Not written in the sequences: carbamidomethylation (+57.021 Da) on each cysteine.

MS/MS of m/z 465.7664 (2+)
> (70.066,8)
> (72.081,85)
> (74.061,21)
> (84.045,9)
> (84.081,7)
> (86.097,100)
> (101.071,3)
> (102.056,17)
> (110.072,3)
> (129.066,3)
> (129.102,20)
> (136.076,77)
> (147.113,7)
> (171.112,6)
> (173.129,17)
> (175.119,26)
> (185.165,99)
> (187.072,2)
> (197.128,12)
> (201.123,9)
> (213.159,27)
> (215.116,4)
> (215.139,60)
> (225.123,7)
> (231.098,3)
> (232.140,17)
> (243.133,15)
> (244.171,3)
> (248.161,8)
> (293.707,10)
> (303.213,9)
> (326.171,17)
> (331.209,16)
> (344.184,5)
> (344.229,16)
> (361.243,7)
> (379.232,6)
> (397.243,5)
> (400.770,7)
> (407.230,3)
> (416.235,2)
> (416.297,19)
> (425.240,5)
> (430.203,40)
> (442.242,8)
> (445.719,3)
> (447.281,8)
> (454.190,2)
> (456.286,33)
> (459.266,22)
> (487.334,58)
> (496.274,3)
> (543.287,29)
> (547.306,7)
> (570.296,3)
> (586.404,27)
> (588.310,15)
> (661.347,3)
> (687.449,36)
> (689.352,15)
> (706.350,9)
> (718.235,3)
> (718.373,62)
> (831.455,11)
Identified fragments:
ion	m/z
V immonium	72.081
T immonium	74.061
E-H2O immonium	84.045
K-NH3 immonium	84.081
L/I immonium	86.097
E immonium	102.056
y1-H2O	129.102
y1	147.113
a2	185.165
b2	213.159
y2	248.161
internal-ELT-H2O	326.171
internal-ELT	344.184
y3	361.243
y8-H2O(2+)	407.230
y8(2+)	416.235
y5	547.306
b6	570.296
y6	661.347
y7	718.373
y8	831.455
ID: VLGNGELTK
Posterior probability: 99%
Modifications: none; Formula: C40H71N11O14; Calculated monoisotopic mass: 929.5182 Da; Mass error: +0.1 ppm; Explained intensity: 44%

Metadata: The protease used was trypsin.